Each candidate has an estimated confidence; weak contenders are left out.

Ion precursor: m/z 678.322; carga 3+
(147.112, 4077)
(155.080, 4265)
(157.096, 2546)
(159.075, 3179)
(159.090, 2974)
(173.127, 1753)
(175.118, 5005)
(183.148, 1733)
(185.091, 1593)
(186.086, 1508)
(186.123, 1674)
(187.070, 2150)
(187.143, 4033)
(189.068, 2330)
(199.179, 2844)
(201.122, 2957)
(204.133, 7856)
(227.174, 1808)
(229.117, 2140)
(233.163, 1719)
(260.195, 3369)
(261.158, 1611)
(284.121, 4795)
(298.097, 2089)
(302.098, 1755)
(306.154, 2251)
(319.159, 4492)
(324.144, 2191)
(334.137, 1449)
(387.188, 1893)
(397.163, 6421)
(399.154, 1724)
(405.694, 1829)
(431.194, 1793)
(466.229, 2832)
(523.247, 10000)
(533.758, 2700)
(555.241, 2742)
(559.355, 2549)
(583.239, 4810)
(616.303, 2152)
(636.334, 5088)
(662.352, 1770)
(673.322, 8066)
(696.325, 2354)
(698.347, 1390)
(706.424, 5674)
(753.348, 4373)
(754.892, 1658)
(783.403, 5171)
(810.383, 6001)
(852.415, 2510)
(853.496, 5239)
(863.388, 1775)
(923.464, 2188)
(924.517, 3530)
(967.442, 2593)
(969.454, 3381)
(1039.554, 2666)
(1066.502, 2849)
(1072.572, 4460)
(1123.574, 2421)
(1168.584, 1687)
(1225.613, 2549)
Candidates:
* VC(cam)HWLGVDPGEFLGFDGK (high, 99%)
Modified residues: carbamidomethylation on C2
Molecular formula: C94H133N23O26S
Monoisotopic mass: 2031.9513 Da
Share of listed intensity explained: 44%
Backbone bonds with an ion: 14 of 17
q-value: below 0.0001
Protein's organism: Nitrospira moscoviensis
Order not fixed by the main ion series: V1-H3, G10-E11
Labelled peaks:
147.112 → y1
204.133 → y2
319.159 → y3
466.229 → y4
523.247 → y5
636.334 → y6
783.403 → y7
969.454 → y9
1066.502 → y10
533.758 → y10(2+)
397.163 → b3
583.239 → b4
696.325 → b5
753.348 → b6
852.415 → b7
967.442 → b8
186.123 → y2-18
810.383 → y15-17(2+)
284.121 → int(PGE)
334.137 → int(GEF)
159.090 → imm(W)

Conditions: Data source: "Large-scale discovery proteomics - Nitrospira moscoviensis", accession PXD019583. Biological source: Nitrospira moscoviensis. Recorded for this sample: run type: fraction series; strain: M-1; genome: NZ_CP011801.1; material: cells; medium: NOB mineral salts medium with nitrite; setting: membrane bioreactor, steady state; extract: soluble protein fraction, high pH reversed-phase fractionated; fraction: high pH fraction 6. Enzymatic digestion was performed using trypsin. The spectra were recorded on Q Exactive.